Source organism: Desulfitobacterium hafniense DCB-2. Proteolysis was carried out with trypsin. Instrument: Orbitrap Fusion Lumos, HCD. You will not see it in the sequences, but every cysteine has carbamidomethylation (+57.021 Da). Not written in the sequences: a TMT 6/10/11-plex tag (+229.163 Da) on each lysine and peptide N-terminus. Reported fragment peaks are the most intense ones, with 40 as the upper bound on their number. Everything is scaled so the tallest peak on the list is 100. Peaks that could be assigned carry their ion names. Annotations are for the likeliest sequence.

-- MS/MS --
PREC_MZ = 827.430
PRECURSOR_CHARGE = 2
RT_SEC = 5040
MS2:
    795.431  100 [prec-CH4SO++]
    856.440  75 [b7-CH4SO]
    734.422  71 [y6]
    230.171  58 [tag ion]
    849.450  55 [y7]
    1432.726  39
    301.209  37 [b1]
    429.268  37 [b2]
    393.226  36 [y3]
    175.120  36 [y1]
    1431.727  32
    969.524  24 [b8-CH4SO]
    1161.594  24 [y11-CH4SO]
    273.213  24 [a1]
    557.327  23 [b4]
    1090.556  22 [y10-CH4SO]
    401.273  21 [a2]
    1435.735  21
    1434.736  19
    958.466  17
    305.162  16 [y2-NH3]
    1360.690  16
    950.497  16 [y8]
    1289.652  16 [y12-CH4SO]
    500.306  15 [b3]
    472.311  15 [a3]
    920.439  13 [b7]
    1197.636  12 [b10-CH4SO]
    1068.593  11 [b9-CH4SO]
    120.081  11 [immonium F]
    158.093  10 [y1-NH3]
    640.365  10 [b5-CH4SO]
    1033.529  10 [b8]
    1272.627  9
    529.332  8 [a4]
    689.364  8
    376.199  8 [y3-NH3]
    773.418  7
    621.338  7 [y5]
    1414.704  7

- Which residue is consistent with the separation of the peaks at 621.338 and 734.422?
  Here the gap is 113.084, a match for leucine or isoleucine (L/I) with its residue mass of 113.084.

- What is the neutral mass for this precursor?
  The neutral mass is 1652.845 Da, from (m/z − 1.00728) × 2.

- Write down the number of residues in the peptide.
  13 residues.

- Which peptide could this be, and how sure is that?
  AQAGM[Oxidation]TDIVEAFR
Confidence: 99%
Other contenders: none found